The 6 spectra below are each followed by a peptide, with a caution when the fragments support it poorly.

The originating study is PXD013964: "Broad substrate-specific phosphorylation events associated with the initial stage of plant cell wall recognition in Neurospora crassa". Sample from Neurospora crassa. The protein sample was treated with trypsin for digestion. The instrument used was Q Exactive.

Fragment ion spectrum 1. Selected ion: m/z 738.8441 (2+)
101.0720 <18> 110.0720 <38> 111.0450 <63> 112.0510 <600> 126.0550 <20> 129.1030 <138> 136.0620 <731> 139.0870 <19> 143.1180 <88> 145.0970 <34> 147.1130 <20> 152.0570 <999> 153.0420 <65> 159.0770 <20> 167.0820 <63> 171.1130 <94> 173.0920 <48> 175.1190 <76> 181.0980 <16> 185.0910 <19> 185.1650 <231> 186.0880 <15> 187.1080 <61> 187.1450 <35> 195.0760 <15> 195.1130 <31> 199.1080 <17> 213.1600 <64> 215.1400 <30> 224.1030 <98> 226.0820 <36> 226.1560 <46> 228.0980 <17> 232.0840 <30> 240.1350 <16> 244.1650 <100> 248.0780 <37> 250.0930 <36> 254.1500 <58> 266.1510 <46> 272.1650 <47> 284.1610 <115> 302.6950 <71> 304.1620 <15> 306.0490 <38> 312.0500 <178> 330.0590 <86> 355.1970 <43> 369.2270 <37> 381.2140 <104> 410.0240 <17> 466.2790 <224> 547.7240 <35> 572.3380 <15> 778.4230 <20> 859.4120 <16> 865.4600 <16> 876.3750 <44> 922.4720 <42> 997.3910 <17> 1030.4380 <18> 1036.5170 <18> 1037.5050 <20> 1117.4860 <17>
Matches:
* AVTANGSGSVS(ph)PPPR | 65%
* AVTANGSGS(ph)VSPPPR | 20%
* AVTANGS(ph)GSVSPPPR | 10%
What each peak is (first sequence):
ion	m/z
a2	143.1180
b2	171.1130
y1	175.1190
a3	244.1650
b3-H2O	254.1500
b3	272.1650
y3	369.2270
y4	466.2790
y8-H3PO4	778.4230
y9-H3PO4	865.4600
y10-H3PO4	922.4720
y11-H3PO4	1036.5170
y11-NH3	1117.4860

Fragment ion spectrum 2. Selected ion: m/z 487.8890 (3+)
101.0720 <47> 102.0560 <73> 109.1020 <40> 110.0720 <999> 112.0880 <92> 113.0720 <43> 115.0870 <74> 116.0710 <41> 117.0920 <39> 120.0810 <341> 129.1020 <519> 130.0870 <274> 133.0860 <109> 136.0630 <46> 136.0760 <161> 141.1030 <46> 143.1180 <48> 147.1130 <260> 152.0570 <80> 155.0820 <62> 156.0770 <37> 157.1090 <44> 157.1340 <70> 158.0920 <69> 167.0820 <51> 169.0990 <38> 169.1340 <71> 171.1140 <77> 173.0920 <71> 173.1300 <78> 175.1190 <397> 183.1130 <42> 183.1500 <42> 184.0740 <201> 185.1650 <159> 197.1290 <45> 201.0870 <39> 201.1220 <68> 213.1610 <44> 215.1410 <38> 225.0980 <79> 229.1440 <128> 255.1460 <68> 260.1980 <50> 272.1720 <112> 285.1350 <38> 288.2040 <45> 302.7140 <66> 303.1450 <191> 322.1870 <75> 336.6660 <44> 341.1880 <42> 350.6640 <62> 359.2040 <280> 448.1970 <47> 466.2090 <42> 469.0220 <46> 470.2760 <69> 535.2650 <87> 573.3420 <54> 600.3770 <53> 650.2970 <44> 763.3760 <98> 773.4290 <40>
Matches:
* HSAST(ph)PHM(ox)LSGLK | 70%
* HSAS(ph)TPHM(ox)LSGLK | 15%
What each peak is (first sequence):
ion	m/z
immonium H	110.0720
y1-H2O	129.1020
y1-NH3	130.0870
y1	147.1130
b2	225.0980
y2	260.1980
b7-H3PO4^2	350.6640
b5-H3PO4	466.2090

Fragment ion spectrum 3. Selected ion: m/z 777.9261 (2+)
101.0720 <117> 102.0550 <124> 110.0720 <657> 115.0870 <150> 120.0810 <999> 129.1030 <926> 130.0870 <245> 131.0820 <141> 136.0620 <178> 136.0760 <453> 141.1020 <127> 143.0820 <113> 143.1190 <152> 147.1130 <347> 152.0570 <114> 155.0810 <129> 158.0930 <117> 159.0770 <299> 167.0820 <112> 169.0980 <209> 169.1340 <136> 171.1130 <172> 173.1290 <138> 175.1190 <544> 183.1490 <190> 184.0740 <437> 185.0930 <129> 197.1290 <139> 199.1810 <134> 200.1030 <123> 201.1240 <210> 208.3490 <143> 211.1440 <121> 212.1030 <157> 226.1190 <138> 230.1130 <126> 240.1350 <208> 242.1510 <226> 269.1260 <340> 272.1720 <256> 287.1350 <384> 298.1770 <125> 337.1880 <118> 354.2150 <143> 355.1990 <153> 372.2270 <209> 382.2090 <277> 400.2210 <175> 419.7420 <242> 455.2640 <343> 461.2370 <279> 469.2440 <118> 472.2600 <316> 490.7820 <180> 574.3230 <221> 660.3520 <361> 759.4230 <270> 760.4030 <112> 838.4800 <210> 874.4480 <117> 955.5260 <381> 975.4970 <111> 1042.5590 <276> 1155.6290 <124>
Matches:
* SAAGLLSPNGLLGAADK | 99%
Modified residues: none; Precursor mass error: -2.4 ppm; Explained intensity: 36%; Bond coverage: 9 of 16
What each peak is:
ion	m/z
y1-H2O	129.1030
y1-NH3	130.0870
a2	131.0820
y1	147.1130
b2	159.0770
AAG internal	200.1030
b3-H2O	212.1030
b3	230.1130
AGL internal	242.1510
b4-H2O	269.1260
b4	287.1350
LSP internal	298.1770
a5	372.2270
b5-H2O	382.2090
b5	400.2210
y5	461.2370
y6	574.3230
y10	955.5260
y11	1042.5590
y12	1155.6290

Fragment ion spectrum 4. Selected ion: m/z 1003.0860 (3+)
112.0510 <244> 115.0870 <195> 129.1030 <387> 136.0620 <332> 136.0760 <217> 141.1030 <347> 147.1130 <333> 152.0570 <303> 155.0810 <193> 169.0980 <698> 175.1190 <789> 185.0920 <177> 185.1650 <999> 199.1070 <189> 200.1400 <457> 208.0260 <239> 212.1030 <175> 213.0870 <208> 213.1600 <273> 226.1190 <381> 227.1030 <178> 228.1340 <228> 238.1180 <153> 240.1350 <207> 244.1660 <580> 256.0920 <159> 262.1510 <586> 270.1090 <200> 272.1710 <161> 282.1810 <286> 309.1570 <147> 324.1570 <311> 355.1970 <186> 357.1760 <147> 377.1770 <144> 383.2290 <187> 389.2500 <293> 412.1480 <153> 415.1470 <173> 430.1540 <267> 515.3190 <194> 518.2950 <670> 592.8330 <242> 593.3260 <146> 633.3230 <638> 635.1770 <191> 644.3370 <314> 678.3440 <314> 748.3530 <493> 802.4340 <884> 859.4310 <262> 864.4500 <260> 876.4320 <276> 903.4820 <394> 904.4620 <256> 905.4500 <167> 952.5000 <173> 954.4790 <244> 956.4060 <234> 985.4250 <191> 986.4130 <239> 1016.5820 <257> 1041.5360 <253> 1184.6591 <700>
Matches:
* SGSES(ph)PPEPTGSADYNGNSTQSVTSLDSR | 20%
* S(ph)GSESPPEPTGSADYNGNSTQSVTSLDSR | 10%
* SGSESPPEPTGSADYNGNS(ph)TQSVTSLDSR | 5%
* SGSESPPEPTGSADYNGNST(ph)QSVTSLDSR | 5%
What each peak is (first sequence):
ion	m/z
immonium Y	136.0760
y1	175.1190
y2	262.1510
y3	377.1770
b5-H3PO4	430.1540
y6	678.3440
y8	864.4500

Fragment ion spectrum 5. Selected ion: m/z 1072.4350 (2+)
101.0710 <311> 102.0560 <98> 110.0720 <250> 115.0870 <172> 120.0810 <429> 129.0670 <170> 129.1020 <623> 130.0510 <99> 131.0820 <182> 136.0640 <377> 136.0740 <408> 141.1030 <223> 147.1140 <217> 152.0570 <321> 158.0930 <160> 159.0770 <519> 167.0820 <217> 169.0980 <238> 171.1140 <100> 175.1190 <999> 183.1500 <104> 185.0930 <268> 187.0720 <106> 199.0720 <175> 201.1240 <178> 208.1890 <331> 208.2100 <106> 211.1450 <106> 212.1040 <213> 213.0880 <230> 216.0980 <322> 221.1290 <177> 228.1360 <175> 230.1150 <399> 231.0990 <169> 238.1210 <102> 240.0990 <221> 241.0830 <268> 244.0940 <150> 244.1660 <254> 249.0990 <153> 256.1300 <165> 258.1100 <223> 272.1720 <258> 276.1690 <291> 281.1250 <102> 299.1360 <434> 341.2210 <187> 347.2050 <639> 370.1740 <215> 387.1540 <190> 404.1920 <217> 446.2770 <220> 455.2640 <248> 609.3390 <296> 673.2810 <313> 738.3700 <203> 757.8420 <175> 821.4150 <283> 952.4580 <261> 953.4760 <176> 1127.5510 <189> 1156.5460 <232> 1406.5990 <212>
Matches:
* SAASQEDNSGFMT(ph)EYVATR | 99%
Modified residues: phosphorylation on T13; Precursor mass error: -0.5 ppm; Explained intensity: 41%; Bond coverage: 8 of 18
What each peak is:
ion	m/z
immonium Q	101.0710
immonium E	102.0560
immonium F	120.0810
a2	131.0820
immonium Y	136.0740
y1-NH3	158.0930
b2	159.0770
y1	175.1190
b3-H2O	212.1040
b3	230.1150
y2	276.1690
b4-H2O	299.1360
y3	347.2050
y4	446.2770
y5	609.3390
y6	738.3700
y7-H3PO4	821.4150
y8-H3PO4	952.4580
y10-H3PO4	1156.5460

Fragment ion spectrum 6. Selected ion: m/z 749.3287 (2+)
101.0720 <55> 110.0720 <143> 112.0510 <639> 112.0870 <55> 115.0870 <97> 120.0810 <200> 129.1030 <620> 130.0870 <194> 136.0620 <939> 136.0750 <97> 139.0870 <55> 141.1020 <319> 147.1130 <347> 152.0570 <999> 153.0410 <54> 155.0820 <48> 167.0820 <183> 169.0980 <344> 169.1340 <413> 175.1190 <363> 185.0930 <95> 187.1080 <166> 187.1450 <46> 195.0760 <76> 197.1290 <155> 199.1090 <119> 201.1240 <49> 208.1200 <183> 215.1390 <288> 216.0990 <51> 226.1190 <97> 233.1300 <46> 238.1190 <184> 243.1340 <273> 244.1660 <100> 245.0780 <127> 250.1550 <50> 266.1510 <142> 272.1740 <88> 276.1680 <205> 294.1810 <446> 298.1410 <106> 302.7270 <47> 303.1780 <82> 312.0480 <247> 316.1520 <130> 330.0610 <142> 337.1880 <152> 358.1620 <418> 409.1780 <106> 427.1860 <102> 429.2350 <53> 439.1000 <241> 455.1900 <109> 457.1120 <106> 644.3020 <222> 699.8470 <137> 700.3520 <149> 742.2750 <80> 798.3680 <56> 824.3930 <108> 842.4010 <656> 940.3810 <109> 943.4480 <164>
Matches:
* IEDVTPTPSDS(ph)TR | 60%
* IEDVTPTPS(ph)DSTR | 35%
What each peak is (first sequence):
ion	m/z
immonium R-NH3	112.0870
y1	175.1190
a2	215.1390
b2	243.1340
y2	276.1680
DVT-H2O internal	298.1410
DVT internal	316.1520
b3	358.1620
y6-H3PO4	644.3020
y6	742.2750
y8-H3PO4	842.4010
y8	940.3810
y9-H3PO4	943.4480